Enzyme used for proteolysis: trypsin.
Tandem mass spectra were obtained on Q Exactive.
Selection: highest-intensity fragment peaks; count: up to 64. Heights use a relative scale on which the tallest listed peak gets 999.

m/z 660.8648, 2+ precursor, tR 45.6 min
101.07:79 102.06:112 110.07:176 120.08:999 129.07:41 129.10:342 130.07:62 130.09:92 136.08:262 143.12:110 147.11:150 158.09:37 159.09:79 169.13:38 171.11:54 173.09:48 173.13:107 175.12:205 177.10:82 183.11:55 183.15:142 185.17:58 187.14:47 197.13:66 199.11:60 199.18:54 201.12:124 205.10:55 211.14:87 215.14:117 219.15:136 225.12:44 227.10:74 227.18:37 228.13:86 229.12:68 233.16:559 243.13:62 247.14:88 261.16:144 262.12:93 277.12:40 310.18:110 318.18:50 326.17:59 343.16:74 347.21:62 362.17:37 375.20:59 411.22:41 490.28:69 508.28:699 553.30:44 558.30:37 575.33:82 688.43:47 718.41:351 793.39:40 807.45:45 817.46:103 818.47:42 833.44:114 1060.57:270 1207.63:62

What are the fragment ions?
147.11 = y1 +K, 310.18 = y2 +Y, 411.22 = y3 +T, 508.28 = y4 +P, 718.41 = y6 +PI, 833.44 = y7 +D, 1060.57 = y10 +GGL, 1207.63 = y11 +F, 261.16 = b2 +IF, 318.18 = b3 +G, 375.20 = b4 +G, 129.10 = y1-H2O, 130.09 = y1-NH3, 233.16 = a2, 347.21 = a4, 143.12 = GL-CO internal, 171.11 = GL internal, 177.10 = FG-CO internal, 183.15 = PI-CO internal, 199.11 = PT internal, 201.12 = LD-CO internal, 205.10 = FG internal, 211.14 = PI internal, 228.13 = GGL internal, 229.12 = LD internal, 262.12 = FGG internal, 326.17 = LDP internal, 343.16 = GGLD internal, 362.17 = PTY internal, 120.08 = F immonium, 136.08 = Y immonium

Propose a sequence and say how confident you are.
IFGGLDPIPTYK (firm, 99%)

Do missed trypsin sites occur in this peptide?
Zero.

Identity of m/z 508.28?
At m/z 508.28: y4, corresponding to the last 4 residues (PTYK), charge 1+.